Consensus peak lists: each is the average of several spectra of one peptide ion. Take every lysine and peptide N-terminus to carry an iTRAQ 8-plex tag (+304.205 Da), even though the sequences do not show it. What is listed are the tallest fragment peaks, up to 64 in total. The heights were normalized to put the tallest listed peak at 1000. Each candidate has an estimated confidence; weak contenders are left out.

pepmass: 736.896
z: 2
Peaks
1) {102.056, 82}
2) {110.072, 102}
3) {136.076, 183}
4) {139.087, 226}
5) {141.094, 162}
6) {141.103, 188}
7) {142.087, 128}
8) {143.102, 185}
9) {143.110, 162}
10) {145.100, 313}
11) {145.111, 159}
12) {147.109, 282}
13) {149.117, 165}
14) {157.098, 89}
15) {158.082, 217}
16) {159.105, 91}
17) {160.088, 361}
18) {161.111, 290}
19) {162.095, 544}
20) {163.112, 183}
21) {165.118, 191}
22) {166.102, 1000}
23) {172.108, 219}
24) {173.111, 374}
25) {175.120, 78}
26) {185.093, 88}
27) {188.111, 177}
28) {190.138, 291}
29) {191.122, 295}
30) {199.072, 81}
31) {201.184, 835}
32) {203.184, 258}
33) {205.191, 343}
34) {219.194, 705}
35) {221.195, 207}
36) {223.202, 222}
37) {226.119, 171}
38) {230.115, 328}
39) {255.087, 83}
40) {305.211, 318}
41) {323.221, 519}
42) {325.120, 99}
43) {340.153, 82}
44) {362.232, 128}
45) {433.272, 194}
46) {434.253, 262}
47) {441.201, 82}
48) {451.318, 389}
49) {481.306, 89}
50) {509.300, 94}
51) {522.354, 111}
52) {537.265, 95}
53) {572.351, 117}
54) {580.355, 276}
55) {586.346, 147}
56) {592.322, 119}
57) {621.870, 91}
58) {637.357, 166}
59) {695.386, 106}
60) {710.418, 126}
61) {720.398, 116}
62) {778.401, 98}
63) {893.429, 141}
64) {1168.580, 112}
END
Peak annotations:
m/z 451.318: y1
m/z 580.355: y2
m/z 695.386: y3
m/z 434.253: b1
m/z 592.322: b3
m/z 778.401: b4
m/z 893.429: b5
m/z 102.056: imm. E
m/z 305.211: cleaved tag
Top candidate: ESAWN(+0.98)EK
Estimated confidence: strong
Runners-up: -
Modifications: deamidation on N5; Formula: C51[13C]14H101N15[15N]2O21; Theoretical neutral mass: 1471.7768 Da; Matched intensity: 13%; Protein: Transketolase 1 (tktA, P27302); Residues: 304-310; Species: Escherichia coli; Order not fixed by the main ion series: S2-A3

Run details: The sample is from Escherichia coli. Fragmentation type: HCD.